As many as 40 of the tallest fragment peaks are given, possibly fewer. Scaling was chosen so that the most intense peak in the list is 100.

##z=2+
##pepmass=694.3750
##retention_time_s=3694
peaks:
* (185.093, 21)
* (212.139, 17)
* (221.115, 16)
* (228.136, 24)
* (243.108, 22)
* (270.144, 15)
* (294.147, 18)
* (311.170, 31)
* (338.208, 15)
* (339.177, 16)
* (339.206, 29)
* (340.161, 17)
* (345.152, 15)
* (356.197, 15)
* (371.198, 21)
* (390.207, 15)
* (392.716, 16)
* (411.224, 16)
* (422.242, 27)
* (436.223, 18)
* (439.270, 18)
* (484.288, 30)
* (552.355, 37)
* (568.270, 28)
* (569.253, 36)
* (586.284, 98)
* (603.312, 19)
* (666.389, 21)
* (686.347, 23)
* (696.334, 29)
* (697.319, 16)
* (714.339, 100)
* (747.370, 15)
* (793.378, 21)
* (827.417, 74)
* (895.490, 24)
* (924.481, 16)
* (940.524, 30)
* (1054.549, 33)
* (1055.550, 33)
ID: DDLKNQILNLTT
P(correct): 0.99
Calculated monoisotopic mass: 1386.7355 Da | Explained intensity: 55% | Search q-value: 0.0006
Fragment annotation: 714.339 is b6, 586.284 is b5, 827.417 is b7, 569.253 is b5-NH3, 1055.550 is b9 M+1, 1054.549 is b9, 484.288 is int LKNQ, 940.524 is b8, 696.334 is b6-H2O, 568.270 is b5-H2O, 228.136 is int LN, 686.347 is a6, 243.108 is int NQ, 221.115 is y2, 697.319 is b6-NH3

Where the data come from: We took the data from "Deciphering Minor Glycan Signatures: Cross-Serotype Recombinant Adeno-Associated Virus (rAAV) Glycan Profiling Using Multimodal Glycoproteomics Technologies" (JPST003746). Proteolytic enzyme: Asp-N. Instrument = timsTOF fleX MALDI-2.